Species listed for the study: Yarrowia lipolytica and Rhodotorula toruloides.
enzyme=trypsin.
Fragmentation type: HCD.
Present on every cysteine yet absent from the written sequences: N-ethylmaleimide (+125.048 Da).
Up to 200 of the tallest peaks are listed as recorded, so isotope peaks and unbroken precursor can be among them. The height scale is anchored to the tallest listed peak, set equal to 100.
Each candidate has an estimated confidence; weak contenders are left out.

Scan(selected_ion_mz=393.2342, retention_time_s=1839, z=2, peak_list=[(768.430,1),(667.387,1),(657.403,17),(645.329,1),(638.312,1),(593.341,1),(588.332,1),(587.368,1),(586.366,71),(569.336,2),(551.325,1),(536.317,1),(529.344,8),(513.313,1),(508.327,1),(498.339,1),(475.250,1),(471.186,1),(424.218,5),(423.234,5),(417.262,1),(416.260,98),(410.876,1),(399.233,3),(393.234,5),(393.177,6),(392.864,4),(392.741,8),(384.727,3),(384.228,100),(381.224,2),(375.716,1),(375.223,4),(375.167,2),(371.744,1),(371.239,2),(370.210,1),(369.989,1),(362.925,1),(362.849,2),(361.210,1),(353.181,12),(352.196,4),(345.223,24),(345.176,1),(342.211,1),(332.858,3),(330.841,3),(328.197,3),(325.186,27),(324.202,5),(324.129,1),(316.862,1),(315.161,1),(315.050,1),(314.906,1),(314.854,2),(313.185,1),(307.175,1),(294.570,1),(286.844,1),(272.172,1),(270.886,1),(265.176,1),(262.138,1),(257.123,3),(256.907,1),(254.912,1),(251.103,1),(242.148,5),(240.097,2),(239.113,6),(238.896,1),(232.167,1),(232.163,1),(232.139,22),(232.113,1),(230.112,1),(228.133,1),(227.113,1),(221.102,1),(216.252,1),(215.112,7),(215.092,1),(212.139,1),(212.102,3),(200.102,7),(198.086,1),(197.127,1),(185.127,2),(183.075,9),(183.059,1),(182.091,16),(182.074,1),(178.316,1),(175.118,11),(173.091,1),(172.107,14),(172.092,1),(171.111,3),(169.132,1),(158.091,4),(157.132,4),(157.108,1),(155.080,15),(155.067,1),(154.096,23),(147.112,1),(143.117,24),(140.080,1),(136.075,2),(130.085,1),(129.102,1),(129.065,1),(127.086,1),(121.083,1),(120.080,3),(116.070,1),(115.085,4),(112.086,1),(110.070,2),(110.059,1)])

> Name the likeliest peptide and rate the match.
QAGIAIGR
Confidence: secure
Next best: none in contention

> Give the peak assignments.
y1 (175.118), y2 (232.139), y3 (345.223), y4 (416.260), y5 (529.344), y5++ (265.176), y6 (586.366), y7 (657.403), b2 (200.102), b3 (257.123), b4 (370.210), y1-H2O (157.108), y1-NH3 (158.091), y2-NH3 (215.112), y3-NH3 (328.197), y4-NH3 (399.233), y6-NH3 (569.336), b2-H2O (182.091), b2-NH3 (183.075), b3-H2O (239.113), b3-NH3 (240.097), b4-H2O (352.196), b4-NH3 (353.181), b5-H2O (423.234), b5-NH3 (424.218), b6-H2O (536.317), b7-H2O (593.341), a2 (172.107), a4 (342.211), p-H2O++ (384.228), p++ (393.234), int AG (129.065), int GI-CO (143.117), int IA-CO (157.132), int GI (171.111), int IA (185.127), int AGI (242.148), int AGIA (313.185), Imm-R-NH3 (112.086), p-H2O++ 13C (384.727), y4 13C (417.262), y6 13C (587.368)

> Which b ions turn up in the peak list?
b2, b3 and b4.